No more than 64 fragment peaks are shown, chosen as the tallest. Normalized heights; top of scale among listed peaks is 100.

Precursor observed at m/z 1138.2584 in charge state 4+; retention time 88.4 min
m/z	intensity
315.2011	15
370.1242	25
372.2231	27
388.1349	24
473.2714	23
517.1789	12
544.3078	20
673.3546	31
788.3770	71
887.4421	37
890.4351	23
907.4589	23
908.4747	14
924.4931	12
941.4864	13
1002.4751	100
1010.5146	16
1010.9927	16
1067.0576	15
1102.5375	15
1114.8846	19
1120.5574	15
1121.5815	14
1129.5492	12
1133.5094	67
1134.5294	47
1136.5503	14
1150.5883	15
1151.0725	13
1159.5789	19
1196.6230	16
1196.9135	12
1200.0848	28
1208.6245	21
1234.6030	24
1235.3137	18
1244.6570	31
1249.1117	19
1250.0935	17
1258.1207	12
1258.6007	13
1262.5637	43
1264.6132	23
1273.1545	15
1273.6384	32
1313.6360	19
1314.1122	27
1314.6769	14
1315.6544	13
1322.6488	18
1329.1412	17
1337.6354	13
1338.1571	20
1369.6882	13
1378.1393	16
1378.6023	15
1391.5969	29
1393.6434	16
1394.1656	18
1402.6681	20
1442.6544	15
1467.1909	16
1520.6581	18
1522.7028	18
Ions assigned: 315.20 = y3 +APK | 372.22 = y4 +G | 473.27 = y5 +T | 544.31 = y6 +A | 673.35 = y7 +E | 788.38 = y8 +D | 887.44 = y9 +V | 1002.48 = y10 +D | 1133.51 = y11 +M | 1262.56 = y12 +E | 1391.60 = y13 +E | 1520.66 = y14 +E | 907.46 = b7 | 924.49 = b15^2 | 1010.51 = b17^2 +GD | 1067.06 = b18^2 +L | 890.44 = b7-17 | 1208.62 = b21-98^2 | 1273.15 = b22-98^2 | 1337.64 = b23-98^2 | 1378.14 = b23-17^2 | 1442.65 = b24-17^2 | 370.12 = int. EEE-18 | 388.13 = int. EEE | 517.18 = int. EEEE
Candidate peptides:
1. QIMHHFIPDLLFAQRGDLS[Phospho]DVEEEEEEEMDVDEATGAPK	high
Modifications: phosphorylation on S19
Formula: C192H294N49O73PS2
Monoisotopic mass: 4548.9979 Da
Precursor mass error: +1.5 ppm
Matched intensity: 50%
From protein: Paired amphipathic helix protein Sin3a (Sin3a, Q60520)
Taxon: Mus musculus
Residues whose order the peaks leave open: Q1-I7, P8-R15, G16-D17, S19-E25, A37-K39

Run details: Source organism: Mus musculus. The sample: strain: NRAS-mutated mouse melanoma cells; material: cultured melanoma cells; medium: HAM F-12 with 10% fetal bovine serum; extract: anti-ARAF immunoprecipitation, on-bead tryptic digest. Cleaved with trypsin. How were the spectra acquired? On Q Exactive HF-X, using HCD.